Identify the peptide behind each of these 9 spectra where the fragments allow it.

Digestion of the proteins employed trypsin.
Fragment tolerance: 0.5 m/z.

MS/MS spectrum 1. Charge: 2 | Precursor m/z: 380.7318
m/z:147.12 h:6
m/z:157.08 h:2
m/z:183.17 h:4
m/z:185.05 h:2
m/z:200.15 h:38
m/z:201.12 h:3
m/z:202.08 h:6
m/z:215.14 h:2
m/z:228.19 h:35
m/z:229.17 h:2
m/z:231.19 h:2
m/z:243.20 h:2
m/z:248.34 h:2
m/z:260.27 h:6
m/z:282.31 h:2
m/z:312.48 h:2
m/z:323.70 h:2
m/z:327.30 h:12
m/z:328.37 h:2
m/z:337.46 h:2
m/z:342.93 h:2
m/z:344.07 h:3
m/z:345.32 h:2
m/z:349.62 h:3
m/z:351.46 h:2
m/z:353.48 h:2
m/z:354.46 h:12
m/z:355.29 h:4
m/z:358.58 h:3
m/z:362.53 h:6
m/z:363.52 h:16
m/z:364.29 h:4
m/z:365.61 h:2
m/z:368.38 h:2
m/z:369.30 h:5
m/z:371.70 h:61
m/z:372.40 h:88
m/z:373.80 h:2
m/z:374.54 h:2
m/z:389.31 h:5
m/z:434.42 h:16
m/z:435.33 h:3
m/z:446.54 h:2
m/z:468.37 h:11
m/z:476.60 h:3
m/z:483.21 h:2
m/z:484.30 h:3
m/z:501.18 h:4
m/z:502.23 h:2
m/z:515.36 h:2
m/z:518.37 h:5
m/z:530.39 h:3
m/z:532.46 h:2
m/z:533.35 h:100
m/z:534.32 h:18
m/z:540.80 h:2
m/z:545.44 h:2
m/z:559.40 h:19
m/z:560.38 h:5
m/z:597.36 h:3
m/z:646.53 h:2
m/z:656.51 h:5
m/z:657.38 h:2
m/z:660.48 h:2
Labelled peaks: {"147.12": "y1+ +K", "260.27": "y2+ +I", "533.35": "y5+ +SVS", "228.19": "b2+ +NI", "243.20": "y2-NH3+", "484.30": "b5-NH3+", "597.36": "b6-NH3+", "200.15": "a2+", "371.70": "p-H2O++", "534.32": "y5+ isotope"}
ID: NISVSIK
Chance of being right: 0.60
Measured neutral mass: 759.449 Da

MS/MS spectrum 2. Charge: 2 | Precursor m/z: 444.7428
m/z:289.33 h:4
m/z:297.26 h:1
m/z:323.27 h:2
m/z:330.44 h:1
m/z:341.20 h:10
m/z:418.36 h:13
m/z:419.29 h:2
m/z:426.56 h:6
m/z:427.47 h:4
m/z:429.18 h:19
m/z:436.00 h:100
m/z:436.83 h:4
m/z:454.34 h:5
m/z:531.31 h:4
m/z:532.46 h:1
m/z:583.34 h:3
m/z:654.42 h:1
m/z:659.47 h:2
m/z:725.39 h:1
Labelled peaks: {"289.33": "y3+ +AAK", "418.36": "y4+ +E", "454.34": "b4-NH3+", "583.34": "b5-NH3+", "436.00": "p-H2O++", "419.29": "y4+ isotope"}
ID: TQIQEAAK
Chance of being right: 0.45
Measured neutral mass: 887.471 Da

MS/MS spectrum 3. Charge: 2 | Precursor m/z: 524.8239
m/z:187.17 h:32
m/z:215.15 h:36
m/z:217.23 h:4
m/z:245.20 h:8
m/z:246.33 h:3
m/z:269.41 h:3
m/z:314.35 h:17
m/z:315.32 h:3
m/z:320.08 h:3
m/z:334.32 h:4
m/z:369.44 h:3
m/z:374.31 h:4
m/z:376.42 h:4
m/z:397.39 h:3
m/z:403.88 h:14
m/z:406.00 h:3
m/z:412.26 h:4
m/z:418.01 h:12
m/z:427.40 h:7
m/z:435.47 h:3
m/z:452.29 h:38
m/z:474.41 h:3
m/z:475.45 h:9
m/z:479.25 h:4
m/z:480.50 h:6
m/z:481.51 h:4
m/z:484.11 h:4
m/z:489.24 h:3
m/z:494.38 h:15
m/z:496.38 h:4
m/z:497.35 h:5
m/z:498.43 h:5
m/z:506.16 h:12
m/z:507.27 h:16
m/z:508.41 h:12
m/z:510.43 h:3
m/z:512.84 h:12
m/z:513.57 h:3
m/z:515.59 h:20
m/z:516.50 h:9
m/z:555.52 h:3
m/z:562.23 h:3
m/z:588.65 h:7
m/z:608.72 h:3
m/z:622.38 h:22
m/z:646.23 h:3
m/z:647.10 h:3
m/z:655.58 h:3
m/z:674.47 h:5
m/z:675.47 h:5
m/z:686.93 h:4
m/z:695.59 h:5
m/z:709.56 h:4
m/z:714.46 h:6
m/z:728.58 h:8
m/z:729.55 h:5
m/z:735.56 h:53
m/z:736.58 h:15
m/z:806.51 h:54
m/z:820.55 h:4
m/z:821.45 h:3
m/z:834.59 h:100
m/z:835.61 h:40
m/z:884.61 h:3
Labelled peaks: no ion series assigned
ID: no confident match
Measured neutral mass: 1047.633 Da

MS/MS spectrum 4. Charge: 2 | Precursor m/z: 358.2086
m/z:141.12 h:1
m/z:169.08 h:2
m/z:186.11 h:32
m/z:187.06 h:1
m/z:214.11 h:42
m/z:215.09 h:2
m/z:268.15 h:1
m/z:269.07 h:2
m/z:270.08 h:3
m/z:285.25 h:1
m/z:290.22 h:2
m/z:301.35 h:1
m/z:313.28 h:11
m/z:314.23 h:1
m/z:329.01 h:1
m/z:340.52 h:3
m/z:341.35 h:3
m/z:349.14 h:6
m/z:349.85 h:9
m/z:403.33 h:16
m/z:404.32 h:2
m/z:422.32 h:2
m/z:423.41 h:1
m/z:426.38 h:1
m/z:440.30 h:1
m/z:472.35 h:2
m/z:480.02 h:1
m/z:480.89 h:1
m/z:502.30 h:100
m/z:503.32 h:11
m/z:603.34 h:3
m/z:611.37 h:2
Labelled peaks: {"403.33": "y3+ +LDR", "502.30": "y4+ +V", "214.11": "b3+ +GGV", "313.28": "b4+ +V", "186.11": "a3+", "349.14": "p-H2O++", "404.32": "y3+ isotope", "503.32": "y4+ isotope"}
ID: GGVVLDR
Chance of being right: 0.65
Measured neutral mass: 714.403 Da

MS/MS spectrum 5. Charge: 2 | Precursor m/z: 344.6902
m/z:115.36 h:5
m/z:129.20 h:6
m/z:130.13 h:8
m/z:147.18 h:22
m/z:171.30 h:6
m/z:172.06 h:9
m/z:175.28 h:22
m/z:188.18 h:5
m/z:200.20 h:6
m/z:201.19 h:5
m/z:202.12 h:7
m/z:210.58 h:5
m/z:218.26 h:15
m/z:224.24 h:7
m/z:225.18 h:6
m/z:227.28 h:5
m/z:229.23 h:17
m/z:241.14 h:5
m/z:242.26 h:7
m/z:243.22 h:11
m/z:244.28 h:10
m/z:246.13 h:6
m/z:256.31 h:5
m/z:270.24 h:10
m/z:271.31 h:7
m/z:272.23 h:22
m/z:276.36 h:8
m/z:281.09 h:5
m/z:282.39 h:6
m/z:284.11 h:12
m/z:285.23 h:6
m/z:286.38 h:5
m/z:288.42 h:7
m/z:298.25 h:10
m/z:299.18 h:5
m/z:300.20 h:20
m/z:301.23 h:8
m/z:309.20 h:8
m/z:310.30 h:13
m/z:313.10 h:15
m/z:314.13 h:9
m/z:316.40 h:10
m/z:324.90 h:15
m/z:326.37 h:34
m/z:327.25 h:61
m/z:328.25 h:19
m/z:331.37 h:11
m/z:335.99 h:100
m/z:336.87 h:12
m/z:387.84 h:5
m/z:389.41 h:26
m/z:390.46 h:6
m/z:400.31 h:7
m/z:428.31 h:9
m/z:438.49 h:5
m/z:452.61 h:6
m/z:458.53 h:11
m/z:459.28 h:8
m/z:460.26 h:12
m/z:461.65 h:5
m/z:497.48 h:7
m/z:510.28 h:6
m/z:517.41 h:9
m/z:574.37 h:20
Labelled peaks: {"175.28": "y1+ +R", "276.36": "y2+ +T", "389.41": "y3+ +L", "460.26": "y4+ +A", "517.41": "y5+ +G", "574.37": "y6+ +G", "316.40": "y7++ +G", "172.06": "b3+ +GGG", "229.23": "b4+ +G", "300.20": "b5+ +A", "335.99": "p-H2O++", "390.46": "y3+ isotope"}
ID: GGGGALTR
Chance of being right: 0.95
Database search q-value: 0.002 | Measured neutral mass: 687.366 Da

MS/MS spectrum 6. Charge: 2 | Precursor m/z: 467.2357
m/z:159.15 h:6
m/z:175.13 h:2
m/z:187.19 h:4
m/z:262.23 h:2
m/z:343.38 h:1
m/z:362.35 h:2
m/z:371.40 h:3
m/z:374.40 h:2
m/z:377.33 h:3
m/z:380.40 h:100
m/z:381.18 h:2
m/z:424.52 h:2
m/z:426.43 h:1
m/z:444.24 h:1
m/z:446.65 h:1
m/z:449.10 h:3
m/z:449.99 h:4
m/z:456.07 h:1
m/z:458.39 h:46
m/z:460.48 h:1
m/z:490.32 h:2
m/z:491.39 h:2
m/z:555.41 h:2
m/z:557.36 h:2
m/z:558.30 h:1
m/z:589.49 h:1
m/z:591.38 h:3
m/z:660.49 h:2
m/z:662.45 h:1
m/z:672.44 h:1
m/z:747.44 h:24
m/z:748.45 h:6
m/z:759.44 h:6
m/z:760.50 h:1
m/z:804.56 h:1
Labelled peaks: {"371.40": "y3+ +VPR", "747.44": "y7+", "374.40": "y7++", "187.19": "b2+ +SV", "759.44": "b8+", "159.15": "a2+", "748.45": "y7+ isotope", "760.50": "b8+ isotope"}
ID: SVSDSSVPR
Chance of being right: 0.60
Measured neutral mass: 932.457 Da

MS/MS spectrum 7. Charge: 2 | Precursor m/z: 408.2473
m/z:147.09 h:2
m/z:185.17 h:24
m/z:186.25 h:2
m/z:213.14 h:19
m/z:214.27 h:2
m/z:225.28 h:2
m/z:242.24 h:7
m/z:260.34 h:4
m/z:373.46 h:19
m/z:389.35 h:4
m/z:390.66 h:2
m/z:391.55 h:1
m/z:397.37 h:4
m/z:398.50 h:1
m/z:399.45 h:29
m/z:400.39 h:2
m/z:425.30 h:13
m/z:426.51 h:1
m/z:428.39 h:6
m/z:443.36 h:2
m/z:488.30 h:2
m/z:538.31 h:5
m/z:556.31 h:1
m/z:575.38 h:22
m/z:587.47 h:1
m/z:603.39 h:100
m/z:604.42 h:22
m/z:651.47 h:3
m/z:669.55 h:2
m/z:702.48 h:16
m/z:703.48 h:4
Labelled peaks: {"147.09": "y1+ +K", "260.34": "y2+ +L", "373.46": "y3+ +I", "603.39": "y5+ +DD", "702.48": "y6+ +V", "213.14": "b2+ +LV", "669.55": "b6+", "242.24": "y2-H2O+", "425.30": "b4-H2O+", "538.31": "b5-H2O+", "651.47": "b6-H2O+", "185.17": "a2+", "399.45": "p-H2O++", "604.42": "y5+ isotope", "703.48": "y6+ isotope"}
ID: LVDDILK
Chance of being right: 0.95
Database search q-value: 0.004 | Measured neutral mass: 814.480 Da

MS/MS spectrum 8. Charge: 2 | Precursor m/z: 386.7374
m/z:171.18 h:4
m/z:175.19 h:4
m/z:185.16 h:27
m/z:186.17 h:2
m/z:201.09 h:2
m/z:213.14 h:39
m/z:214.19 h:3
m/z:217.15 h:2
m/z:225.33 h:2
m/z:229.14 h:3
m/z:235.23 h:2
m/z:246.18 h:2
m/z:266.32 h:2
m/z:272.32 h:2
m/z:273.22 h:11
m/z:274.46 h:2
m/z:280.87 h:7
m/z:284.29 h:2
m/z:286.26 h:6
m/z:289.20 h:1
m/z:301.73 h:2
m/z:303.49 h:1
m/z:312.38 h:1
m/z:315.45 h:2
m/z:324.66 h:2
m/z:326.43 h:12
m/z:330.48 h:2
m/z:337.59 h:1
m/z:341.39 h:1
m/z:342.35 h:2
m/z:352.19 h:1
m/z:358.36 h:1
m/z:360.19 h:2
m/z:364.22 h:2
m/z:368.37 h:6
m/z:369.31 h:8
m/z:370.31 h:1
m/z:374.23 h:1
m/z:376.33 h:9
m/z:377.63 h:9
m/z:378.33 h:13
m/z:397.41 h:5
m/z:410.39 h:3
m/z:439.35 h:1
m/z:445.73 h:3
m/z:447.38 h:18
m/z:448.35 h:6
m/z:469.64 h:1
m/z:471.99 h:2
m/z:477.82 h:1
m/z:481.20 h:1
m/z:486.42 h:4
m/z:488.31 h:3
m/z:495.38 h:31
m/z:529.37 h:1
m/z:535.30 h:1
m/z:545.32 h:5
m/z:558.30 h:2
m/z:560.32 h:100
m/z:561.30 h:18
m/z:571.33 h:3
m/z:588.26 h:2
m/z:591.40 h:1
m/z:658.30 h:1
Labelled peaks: {"175.19": "y1+ +R", "376.33": "y3+ +SN", "447.38": "y4+ +A", "560.32": "y5+ +L", "280.87": "y5++", "213.14": "b2+ +VI", "326.43": "b3+ +L", "397.41": "b4+ +A", "185.16": "a2+", "377.63": "p-H2O++", "448.35": "y4+ isotope", "561.30": "y5+ isotope"}
ID: VILASNR
Chance of being right: 0.90
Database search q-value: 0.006 | Measured neutral mass: 771.460 Da

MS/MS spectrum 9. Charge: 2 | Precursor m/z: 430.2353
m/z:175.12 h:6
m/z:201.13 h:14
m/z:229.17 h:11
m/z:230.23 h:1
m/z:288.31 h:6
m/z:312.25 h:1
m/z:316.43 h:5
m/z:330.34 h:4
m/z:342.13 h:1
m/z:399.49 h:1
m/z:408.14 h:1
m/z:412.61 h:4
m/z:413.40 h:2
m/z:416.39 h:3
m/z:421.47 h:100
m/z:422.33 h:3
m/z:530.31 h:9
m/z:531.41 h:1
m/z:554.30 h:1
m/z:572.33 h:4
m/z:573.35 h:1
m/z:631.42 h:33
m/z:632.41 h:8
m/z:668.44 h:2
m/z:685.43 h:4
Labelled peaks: {"175.12": "y1+ +R", "416.39": "y3+ +QI", "631.42": "y5+ +SQ", "316.43": "y5++", "229.17": "b2+ +DL", "572.33": "b5+ +SQQ", "685.43": "b6+ +I", "554.30": "b5-H2O+", "201.13": "a2+", "421.47": "p-H2O++", "573.35": "b5+ isotope", "632.41": "y5+ isotope"}
ID: DLSQQIR
Chance of being right: 0.60
Other contenders: DLTNIAGR (confidence 0.15)
Measured neutral mass: 858.456 Da